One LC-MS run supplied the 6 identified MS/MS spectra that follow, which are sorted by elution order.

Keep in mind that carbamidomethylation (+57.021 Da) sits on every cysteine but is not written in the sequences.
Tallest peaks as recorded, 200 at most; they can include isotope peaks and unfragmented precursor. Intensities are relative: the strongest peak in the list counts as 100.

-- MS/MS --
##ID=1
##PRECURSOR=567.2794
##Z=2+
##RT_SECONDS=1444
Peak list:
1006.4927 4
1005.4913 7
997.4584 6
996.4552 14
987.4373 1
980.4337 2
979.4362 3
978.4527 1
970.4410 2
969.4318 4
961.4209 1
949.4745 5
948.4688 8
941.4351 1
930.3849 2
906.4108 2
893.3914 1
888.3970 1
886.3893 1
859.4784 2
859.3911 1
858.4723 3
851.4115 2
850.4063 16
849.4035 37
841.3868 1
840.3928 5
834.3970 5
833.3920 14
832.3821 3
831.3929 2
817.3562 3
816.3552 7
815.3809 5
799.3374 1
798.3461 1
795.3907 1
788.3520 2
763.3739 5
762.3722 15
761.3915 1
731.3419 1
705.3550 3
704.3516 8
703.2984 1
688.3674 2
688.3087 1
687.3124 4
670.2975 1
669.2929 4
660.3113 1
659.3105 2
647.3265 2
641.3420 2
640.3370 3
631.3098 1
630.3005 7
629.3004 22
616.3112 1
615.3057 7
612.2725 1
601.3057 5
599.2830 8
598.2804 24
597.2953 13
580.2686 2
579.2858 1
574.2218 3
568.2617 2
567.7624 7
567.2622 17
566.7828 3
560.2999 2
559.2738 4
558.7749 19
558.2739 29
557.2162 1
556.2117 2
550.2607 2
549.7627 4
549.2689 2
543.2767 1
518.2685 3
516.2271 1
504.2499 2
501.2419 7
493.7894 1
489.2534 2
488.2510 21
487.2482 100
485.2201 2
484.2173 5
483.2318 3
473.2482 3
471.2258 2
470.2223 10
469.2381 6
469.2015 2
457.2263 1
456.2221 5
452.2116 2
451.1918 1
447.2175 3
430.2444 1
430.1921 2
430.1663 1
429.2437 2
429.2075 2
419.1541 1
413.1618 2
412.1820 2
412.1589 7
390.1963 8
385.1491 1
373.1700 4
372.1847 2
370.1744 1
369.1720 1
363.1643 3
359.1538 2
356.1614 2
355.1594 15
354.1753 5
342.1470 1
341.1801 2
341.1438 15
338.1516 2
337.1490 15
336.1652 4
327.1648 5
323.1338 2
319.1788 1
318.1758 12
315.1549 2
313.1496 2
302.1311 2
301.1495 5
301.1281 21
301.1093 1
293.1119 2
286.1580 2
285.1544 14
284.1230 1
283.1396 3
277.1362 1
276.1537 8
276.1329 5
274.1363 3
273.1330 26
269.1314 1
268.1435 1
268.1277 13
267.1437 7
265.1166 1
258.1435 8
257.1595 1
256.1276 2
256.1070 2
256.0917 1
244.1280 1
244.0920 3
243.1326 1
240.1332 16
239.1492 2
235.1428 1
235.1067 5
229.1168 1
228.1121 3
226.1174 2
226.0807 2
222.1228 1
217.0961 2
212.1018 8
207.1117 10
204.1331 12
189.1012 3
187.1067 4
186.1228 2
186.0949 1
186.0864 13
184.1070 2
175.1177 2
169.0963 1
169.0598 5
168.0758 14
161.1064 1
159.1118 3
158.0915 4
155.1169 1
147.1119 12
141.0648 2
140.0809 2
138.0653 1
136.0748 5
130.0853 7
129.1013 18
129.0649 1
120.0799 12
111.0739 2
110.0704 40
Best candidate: QGVSFQPNEK [firm]
Modified residues: none
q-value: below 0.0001
Protein match: Beta-lactamase (Fjoh_2105, A5FI36)
Neutral mass: 1132.544 Da
Residues whose order the peaks leave open: none
Peak assignments: 487.2482 is y4, 849.4035 is y7, 558.2739 is precursor-H2O^2, 598.2804 is y5-NH3, 629.3004 is b6-H2O, 488.2510 is y4+i, 558.7749 is precursor-H2O^2+i, 129.1013 is y1-H2O, 850.4063 is y7+i, 341.1438 is internal-PNE, 355.1594 is b4-NH3, 762.3722 is y6, 168.0758 is b2-H2O, 285.1544 is b3, 268.1277 is b3-NH3, 186.0864 is b2, 597.2953 is y5-H2O, 147.1119 is y1, 120.0799 is immonium F, 207.1117 is internal-SF-CO, 470.2223 is y4-NH3, 948.4688 is y8, 276.1537 is y2, 258.1435 is y2-H2O, 390.1963 is y3, 212.1018 is internal-PN, 599.2830 is y5-NH3+i, 130.0853 is y1-NH3, 615.3057 is y5, 630.3005 is b6-H2O+i, 267.1437 is b3-H2O, 1005.4913 is y9, 501.2419 is b5-H2O, 469.2381 is y4-H2O, 763.3739 is y6+i, 235.1067 is internal-SF, 276.1329 is internal-FQ, 949.4745 is y8+i, 169.0598 is b2-NH3, 354.1753 is b4-H2O, 840.3928 is b8-H2O, 373.1700 is y3-NH3, 1006.4927 is y9+i, 158.0915 is a2, 559.2738 is precursor-H2O^2+2i, 969.4318 is b9-H2O, 187.1067 is internal-VS, 363.1643 is internal-SFQ, 832.3821 is y7-NH3, 159.1118 is internal-VS-CO, 244.0920 is internal-NE, 323.1338 is internal-PNE-H2O, 831.3929 is y7-H2O, 851.4115 is y7+2i, 471.2258 is y4-NH3+i, 226.0807 is internal-NE-H2O, 226.1174 is internal-QP, 489.2534 is y4+2i, 469.2015 is internal-QPNE, 356.1614 is b4-NH3+i, 970.4410 is b9-H2O+i, 286.1580 is b3+i, 217.0961 is internal-SF-H2O, 372.1847 is b4, 184.1070 is internal-PN-CO, 616.3112 is y5+i, 169.0963 is internal-VS-H2O, 277.1362 is internal-FQ+i, 342.1470 is internal-PNE+i, 257.1595 is a3, 244.1280 is internal-GVS, 631.3098 is b6-H2O+2i, 269.1314 is b3-NH3+i

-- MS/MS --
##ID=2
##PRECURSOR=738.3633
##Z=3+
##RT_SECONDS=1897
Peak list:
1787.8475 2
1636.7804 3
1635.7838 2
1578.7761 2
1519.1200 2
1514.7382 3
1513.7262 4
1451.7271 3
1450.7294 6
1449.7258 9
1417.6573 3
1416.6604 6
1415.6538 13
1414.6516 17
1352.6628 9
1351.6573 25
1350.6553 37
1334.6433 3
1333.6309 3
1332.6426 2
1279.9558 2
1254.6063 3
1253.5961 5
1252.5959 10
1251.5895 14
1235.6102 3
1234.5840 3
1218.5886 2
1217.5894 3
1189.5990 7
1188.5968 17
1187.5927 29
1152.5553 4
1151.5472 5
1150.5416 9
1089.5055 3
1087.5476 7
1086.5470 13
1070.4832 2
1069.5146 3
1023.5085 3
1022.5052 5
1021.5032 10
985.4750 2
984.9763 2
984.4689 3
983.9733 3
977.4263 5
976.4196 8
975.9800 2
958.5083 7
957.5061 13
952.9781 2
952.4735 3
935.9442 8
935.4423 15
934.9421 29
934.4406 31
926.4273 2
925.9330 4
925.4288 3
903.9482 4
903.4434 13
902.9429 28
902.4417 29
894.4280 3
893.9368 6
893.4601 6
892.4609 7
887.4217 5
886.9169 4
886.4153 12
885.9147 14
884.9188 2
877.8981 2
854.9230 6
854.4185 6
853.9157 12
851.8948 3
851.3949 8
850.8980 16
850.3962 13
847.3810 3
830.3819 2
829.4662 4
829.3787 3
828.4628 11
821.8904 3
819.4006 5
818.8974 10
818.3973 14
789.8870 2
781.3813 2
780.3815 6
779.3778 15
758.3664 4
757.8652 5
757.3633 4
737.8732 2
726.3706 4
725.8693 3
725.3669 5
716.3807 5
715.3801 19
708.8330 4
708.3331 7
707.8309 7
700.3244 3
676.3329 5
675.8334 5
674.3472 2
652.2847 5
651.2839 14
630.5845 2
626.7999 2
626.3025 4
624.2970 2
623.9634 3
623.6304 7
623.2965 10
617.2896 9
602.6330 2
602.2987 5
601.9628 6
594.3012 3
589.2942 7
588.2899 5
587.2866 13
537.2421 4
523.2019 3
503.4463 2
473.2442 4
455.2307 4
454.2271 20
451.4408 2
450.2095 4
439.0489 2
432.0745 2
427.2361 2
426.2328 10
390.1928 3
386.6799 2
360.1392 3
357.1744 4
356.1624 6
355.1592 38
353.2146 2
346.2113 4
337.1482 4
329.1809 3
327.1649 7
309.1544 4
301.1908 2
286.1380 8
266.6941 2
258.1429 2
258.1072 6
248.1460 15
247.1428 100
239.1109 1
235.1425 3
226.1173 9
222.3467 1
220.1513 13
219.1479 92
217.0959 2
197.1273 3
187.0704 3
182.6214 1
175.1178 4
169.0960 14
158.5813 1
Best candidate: VFVPAGEVYTEEIKNSQM[Oxidation]R [firm]
Modified residues: oxidation on M18
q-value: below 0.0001
Protein match: Dihydrolipoamide acetyltransferase component of pyruvate dehydrogenase complex (Fjoh_1552, A5FJN7)
Neutral mass: 2212.068 Da
Residues whose order the peaks leave open: V1-F2, Q17-M18
Peak assignments: 247.1428 is b2, 219.1479 is a2, 355.1592 is internal-PAGE, 1350.6553 is y11-CH4SO, 934.4406 is y16^2, 934.9421 is y16^2+i, 902.4417 is y16-CH4SO^2, 1187.5927 is y10-CH4SO, 902.9429 is y16-CH4SO^2+i, 1351.6573 is y11-CH4SO+i, 454.2271 is internal-PAGEV, 715.3801 is y6-CH4SO, 1414.6516 is y11, 1188.5968 is y10-CH4SO+i, 850.8980 is y14^2+i, 248.1460 is b2+i, 779.3778 is y6, 935.4423 is y16^2+2i, 818.3973 is y14-CH4SO^2, 169.0960 is internal-PA, 1251.5895 is y10, 651.2839 is y5, 885.9147 is y15^2, 587.2866 is y5-CH4SO, 1086.5470 is y9-CH4SO, 850.3962 is y14^2, 1415.6538 is y11+i, 903.4434 is y16-CH4SO^2+2i, 220.1513 is a2+i, 957.5061 is y8-CH4SO, 886.4153 is y15^2+i, 853.9157 is y15-CH4SO^2, 828.4628 is y7-CH4SO, 623.2965 is y16^3, 818.8974 is y14-CH4SO^2+i, 1252.5959 is y10+i, 1021.5032 is y8, 1449.7258 is y12-CH4SO, 617.2896 is y10-H2O^2, 226.1173 is internal-PAG, 1352.6628 is y11-CH4SO+2i, 1150.5416 is y9, 935.9442 is y16^2+3i, 286.1380 is internal-GEV, 851.3949 is y14^2+2i, 1189.5990 is y10-CH4SO+2i, 708.3331 is y11^2+i, 707.8309 is y11^2, 623.6304 is y16^3+i, 892.4609 is y7, 958.5083 is y8-CH4SO+i, 1087.5476 is y9-CH4SO+i, 854.4185 is y15-CH4SO^2+i, 258.1072 is internal-AGE, 780.3815 is y6+i, 1450.7294 is y12-CH4SO+i, 854.9230 is y15-CH4SO^2+2i, 1416.6604 is y11+2i, 356.1624 is internal-PAGE+i, 893.4601 is y7+i, 819.4006 is y14-CH4SO^2+2i, 725.3669 is y12-CH4SO^2, 588.2899 is y5-CH4SO+i, 1151.5472 is y9+i, 1253.5961 is y10+2i, 716.3807 is y6-CH4SO+i, 675.8334 is y11-CH4SO^2, 652.2847 is y5+i, 1022.5052 is y8+i, 887.4217 is y15^2+3i, 676.3329 is y11-CH4SO^2+i, 757.8652 is y12^2+i, 537.2421 is y4, 708.8330 is y11^2+2i, 455.2307 is internal-PAGEV+i, 829.4662 is y7-CH4SO+i, 726.3706 is y12-CH4SO^2+2i, 175.1178 is y1, 473.2442 is y4-CH4SO, 346.2113 is b3, 903.9482 is y16-CH4SO^2+3i, 886.9169 is y15^2+2i, 626.3025 is y10^2, 1152.5553 is y9+2i, 757.3633 is y12^2, 925.9330 is y16-NH3^2, 450.2095 is y3, 1513.7262 is y12, 758.3664 is y12^2+2i, 357.1744 is internal-AGEV, 623.9634 is y16^3+2i, 1636.7804 is y14-CH4SO+i, 594.3012 is y10-CH4SO^2, 983.9733 is y17^2, 1514.7382 is y12+i, 390.1928 is y6^2, 197.1273 is internal-VP, 1451.7271 is y12-CH4SO+2i, 523.2019 is internal-YTEE, 725.8693 is y12-CH4SO^2+i, 1417.6573 is y11+3i, 187.0704 is internal-GE, 360.1392 is internal-TEE, 851.8948 is y14^2+3i, 925.4288 is y16-H2O^2, 821.8904 is y13^2, 1254.6063 is y10+3i, 1023.5085 is y8+2i, 984.4689 is y17^2+i, 984.9763 is y17^2+2i, 1578.7761 is y13-CH4SO, 985.4750 is y17^2+3i, 1635.7838 is y14-CH4SO, 626.7999 is y10^2+i, 781.3813 is y6+2i, 789.8870 is y13-CH4SO^2, 926.4273 is y16-NH3^2+i, 624.2970 is y16^3+3i, 217.0959 is y3-NH3^2

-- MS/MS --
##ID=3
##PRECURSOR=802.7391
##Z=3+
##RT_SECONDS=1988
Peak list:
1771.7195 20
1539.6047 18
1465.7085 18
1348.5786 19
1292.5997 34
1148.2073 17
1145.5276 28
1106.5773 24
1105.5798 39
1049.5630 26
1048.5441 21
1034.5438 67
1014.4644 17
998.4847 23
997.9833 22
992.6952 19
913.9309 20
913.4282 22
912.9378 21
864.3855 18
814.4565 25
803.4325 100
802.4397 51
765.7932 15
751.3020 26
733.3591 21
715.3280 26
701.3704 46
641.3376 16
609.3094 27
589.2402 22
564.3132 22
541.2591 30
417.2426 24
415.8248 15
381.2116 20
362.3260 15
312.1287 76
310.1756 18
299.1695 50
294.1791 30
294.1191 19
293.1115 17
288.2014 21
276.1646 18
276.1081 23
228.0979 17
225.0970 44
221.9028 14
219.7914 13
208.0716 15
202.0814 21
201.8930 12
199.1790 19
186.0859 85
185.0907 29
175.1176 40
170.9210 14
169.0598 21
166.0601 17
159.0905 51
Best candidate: GQLIGLSGNTGSSEGPHLHFEIR [firm]
Modified residues: none
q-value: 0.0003
Protein match: Zoocin A peptidase family M23 (Fjoh_0119, A5FNQ4)
Neutral mass: 2405.195 Da
Residues whose order the peaks leave open: G1-Q2, G5-L6, S7-T10, G11-E14, G15-H17
Peak assignments: 186.0859 is b2, 299.1695 is b3, 701.3704 is y5, 175.1176 is y1, 1105.5798 is y9, 609.3094 is y10-NH3^2, 814.4565 is y6, 1106.5773 is y9+i, 417.2426 is y3, 998.4847 is y19^2+i, 913.4282 is b19-NH3^2, 997.9833 is y19^2, 564.3132 is y4, 169.0598 is b2-NH3, 288.2014 is y2, 733.3591 is y13^2, 912.9378 is y17^2, 913.9309 is b19-NH3^2+i, 1465.7085 is y13

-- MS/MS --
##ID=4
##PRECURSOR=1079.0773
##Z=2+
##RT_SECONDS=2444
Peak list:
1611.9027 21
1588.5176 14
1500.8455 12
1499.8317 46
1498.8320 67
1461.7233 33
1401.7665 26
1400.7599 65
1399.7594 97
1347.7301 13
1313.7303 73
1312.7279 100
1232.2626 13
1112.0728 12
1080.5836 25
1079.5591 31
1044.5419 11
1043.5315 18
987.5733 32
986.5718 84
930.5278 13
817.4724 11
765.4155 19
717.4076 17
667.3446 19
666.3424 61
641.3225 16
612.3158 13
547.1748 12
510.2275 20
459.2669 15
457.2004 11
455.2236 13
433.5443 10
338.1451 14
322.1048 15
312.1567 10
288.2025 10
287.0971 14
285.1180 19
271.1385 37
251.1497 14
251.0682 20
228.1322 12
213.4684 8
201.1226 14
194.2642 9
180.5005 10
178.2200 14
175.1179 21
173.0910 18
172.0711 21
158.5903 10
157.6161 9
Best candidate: TAASGGTIVSPTQPGFLLGNLR [good]
Modified residues: none
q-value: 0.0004
Protein match: Hypothetical lipoprotein (Fjoh_1436, A5FJZ6)
Neutral mass: 2156.140 Da
Residues whose order the peaks leave open: T1-A2, A3-T7, P11-T12, P14-L18, G19-N20
Peak assignments: 1312.7279 is y12, 1399.7594 is y13, 986.5718 is y9, 1313.7303 is y12+i, 1498.8320 is y14, 1400.7599 is y13+i, 1499.8317 is y14+i, 987.5733 is y9+i, 1401.7665 is y13+2i, 172.0711 is internal-GN, 1611.9027 is y15, 175.1179 is y1, 1043.5315 is b12, 173.0910 is b2, 641.3225 is b8-H2O, 459.2669 is y4, 1500.8455 is y14+2i, 228.1322 is internal-NL, 1044.5419 is b12+i, 288.2025 is y2

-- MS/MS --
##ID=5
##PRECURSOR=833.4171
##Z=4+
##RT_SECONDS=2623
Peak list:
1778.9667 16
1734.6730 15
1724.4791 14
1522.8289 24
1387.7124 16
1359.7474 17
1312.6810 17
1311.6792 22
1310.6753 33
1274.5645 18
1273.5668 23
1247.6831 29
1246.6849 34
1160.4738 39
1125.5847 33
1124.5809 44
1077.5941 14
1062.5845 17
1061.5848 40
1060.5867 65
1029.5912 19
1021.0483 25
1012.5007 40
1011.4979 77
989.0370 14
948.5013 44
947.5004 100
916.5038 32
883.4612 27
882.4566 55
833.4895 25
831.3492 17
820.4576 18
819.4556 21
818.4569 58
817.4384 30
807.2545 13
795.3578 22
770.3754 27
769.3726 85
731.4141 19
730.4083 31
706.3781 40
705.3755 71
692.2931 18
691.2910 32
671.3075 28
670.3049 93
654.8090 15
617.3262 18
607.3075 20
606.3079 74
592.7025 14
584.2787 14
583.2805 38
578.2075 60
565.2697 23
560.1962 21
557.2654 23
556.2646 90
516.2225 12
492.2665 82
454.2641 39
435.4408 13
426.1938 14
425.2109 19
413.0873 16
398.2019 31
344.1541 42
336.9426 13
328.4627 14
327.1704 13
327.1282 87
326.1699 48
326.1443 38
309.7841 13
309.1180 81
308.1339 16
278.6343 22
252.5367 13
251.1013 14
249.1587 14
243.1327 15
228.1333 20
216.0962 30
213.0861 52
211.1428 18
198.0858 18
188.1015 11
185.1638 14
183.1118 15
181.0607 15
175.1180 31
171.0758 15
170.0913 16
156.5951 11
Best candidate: QSQVGTPDYSDLPLDKYISVIEIVNPM[Oxidation]HR [good]
Modified residues: oxidation on M27
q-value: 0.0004
Protein match: Radical SAM domain protein (Fjoh_4972, A5F9Z2)
Neutral mass: 3329.639 Da
Residues whose order the peaks leave open: Q1-S2, V4-I18, S19-V20, P26-H28
Peak assignments: 947.5004 is y8-CH4SO, 670.3049 is y5, 556.2646 is y4, 327.1282 is b3-NH3, 769.3726 is y6, 492.2665 is y4-CH4SO, 1011.4979 is y8, 606.3079 is y5-CH4SO, 705.3755 is y6-CH4SO, 1060.5867 is y9-CH4SO, 578.2075 is internal-PDYSD, 818.4569 is y7-CH4SO, 882.4566 is y7, 326.1699 is internal-DLP, 1124.5809 is y9, 948.5013 is y8-CH4SO+i, 344.1541 is b3, 1012.5007 is y8+i, 1061.5848 is y9-CH4SO+i, 706.3781 is y6-CH4SO+i, 1160.4738 is b11-H2O, 454.2641 is internal-PLDK, 583.2805 is b6-H2O, 326.1443 is b3-H2O, 1246.6849 is y11-CH4SO, 1125.5847 is y9+i, 1310.6753 is y11, 691.2910 is internal-PDYSDL, 175.1180 is y1, 730.4083 is internal-PLDKYI, 216.0962 is b2, 1247.6831 is y11-CH4SO+i, 671.3075 is y5+i, 883.4612 is y7+i, 770.3754 is y6+i, 1522.8289 is y13-CH4SO, 557.2654 is y4+i, 1273.5668 is b12-H2O, 278.6343 is y4^2, 1311.6792 is y11+i, 795.3578 is b8-H2O, 819.4556 is y7-CH4SO+i, 607.3075 is y5-CH4SO+i, 425.2109 is b4-H2O, 731.4141 is internal-PLDKYI+i, 198.0858 is b2-H2O, 1274.5645 is b12-H2O+i, 820.4576 is y7-CH4SO+2i, 617.3262 is internal-PLDKY, 692.2931 is internal-PDYSDL+i, 1312.6810 is y11+2i, 1062.5845 is y9-CH4SO+2i, 584.2787 is b6-H2O+i, 426.1938 is b4-NH3, 327.1704 is internal-DLP+i, 188.1015 is a2

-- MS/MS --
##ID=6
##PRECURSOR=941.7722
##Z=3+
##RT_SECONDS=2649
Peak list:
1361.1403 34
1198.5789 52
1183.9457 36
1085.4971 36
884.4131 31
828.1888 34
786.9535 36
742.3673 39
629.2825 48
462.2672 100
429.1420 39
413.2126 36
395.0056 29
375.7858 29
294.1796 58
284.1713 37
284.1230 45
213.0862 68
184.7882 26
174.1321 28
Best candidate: [Acetyl]-MKPDLFQAPDYYNLDDLLTDEHK [good]
Modified residues: acetylation on the N-terminus
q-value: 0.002
Protein match: glutaryl-CoA dehydrogenase (ETF) (Fjoh_1290, A5FKE5)
Neutral mass: 2822.295 Da
Residues whose order the peaks leave open: M1-N13, D15-L17, T19-D20, H22-K23
Peak assignments: 1198.5789 is y10, 629.2825 is y5, 284.1230 is internal-APD, 742.3673 is y6, 284.1713 is y2, 413.2126 is y3, 1085.4971 is y9, 884.4131 is b7-H2O

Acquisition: Sample source (organism): Flavobacterium johnsoniae UW101. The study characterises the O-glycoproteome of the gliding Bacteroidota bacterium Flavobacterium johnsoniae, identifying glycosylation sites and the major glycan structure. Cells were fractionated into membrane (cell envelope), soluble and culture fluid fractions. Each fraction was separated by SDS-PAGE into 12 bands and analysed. Conditions of this sample: strain: UW101; material: soluble fraction; extract: SDS-PAGE gel bands, trypsin digest. Protease used: trypsin. Data were collected on Orbitrap Fusion Lumos.